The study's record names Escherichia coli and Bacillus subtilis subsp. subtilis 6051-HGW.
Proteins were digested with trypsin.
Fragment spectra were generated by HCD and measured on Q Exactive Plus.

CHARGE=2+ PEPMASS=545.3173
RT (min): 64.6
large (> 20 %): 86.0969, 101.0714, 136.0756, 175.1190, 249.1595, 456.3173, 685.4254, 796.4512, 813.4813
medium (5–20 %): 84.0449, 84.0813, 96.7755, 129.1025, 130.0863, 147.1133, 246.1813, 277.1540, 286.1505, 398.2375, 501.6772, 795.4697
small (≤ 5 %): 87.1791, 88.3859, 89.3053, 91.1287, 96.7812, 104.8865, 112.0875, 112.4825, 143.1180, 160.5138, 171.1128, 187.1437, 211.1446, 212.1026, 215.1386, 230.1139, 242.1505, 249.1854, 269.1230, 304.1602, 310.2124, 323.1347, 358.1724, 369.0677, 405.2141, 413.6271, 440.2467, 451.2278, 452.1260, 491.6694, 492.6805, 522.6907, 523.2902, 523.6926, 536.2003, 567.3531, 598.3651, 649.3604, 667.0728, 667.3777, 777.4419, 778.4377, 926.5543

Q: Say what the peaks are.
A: y1 +K = 147.1133, y2 +V = 246.1813, y4 +PL = 456.3173, y6 +TQ = 685.4254, y7 +Q = 813.4813, y8 +L = 926.5543, b2 +YL = 277.1540, b3 +Q = 405.2141, y1-18 = 129.1025, y1-17 = 130.0863, y5-17 = 567.3531, y7-18 = 795.4697, y7-17 = 796.4512, y7-18^2+ = 398.2375, a2 = 249.1595, internal PL = 211.1446, internal QT-18 = 212.1026, internal QT = 230.1139, internal LQ = 242.1505, internal PLV = 310.2124, internal QTQ = 358.1724, internal TQPL = 440.2467, immonium Q-17 = 84.0449, immonium K-17 = 84.0813, immonium L/I = 86.0969, immonium Q = 101.0714, immonium Y = 136.0756

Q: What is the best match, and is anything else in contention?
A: YLQTQPLVK (99%)

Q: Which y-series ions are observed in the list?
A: y1, y2, y4, y6, y7 and y8.

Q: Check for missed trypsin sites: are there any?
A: Count: 0.

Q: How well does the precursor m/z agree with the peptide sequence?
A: Referenced to the computed m/z of 545.3188, the error is -2.7 ppm.